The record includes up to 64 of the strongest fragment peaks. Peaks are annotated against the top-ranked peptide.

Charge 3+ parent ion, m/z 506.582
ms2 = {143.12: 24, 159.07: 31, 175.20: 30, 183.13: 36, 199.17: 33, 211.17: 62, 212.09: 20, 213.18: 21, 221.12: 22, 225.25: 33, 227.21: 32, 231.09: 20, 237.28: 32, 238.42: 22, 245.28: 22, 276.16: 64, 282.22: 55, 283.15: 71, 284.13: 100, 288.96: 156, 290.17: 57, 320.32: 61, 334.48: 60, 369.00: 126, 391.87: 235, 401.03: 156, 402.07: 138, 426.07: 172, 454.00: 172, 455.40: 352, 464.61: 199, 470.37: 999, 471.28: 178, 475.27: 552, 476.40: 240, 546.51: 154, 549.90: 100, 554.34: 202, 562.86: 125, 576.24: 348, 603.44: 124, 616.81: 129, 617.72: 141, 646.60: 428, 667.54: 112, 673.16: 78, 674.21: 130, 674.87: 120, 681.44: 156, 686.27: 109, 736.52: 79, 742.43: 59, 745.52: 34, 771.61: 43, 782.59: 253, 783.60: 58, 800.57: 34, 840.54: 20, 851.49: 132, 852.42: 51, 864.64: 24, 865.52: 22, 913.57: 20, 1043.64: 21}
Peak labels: 143.12: a1, 159.07: imm. W, 175.20: y1, 288.96: y4(2+) or y2, 334.48: b5(2+), 369.00: y5(2+), 391.87: b6(2+), 401.03: y9(3+), 426.07: y6(2+), 455.40: b3, 475.27: y3, 476.40: y3 iso1, 554.34: b4, 576.24: y4, 667.54: b5, 674.21: y10(2+), 736.52: y5, 782.59: b6, 783.60: b6 iso1, 851.49: y6, 852.42: y6 iso1, 1043.64: b8
Best match: [Carbamidomethyl]-LFHVLDC[Carbamidomethyl]TWNR
Match confidence: 85%
Modifications: carbamidomethylation on the N-terminus and carbamidomethylation on C7
Elemental formula: C68H100N20O18S
Monoisotopic mass: 1516.7245 Da
Matched intensity: 45%
Cleavages seen: 9 of 10
Protein match: Xyloside xylosyltransferase 1 (XXYLT1, Q8NBI6)
Protein positions: 344-354
Measured neutral mass: 1516.724 Da

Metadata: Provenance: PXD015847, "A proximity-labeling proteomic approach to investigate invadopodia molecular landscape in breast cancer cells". The sample material stems from Homo sapiens. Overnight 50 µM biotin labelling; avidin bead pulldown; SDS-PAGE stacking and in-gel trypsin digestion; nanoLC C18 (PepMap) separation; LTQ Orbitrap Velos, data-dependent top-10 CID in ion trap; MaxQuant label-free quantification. Sample details: strain: MDA-MB-231; material: cells; extract: avidin pulldown of biotinylated proteins. Proteolytic enzyme: trypsin. Instrument: LTQ Orbitrap Velos. Low-resolution MS/MS; allow 0.5 m/z on fragment masses.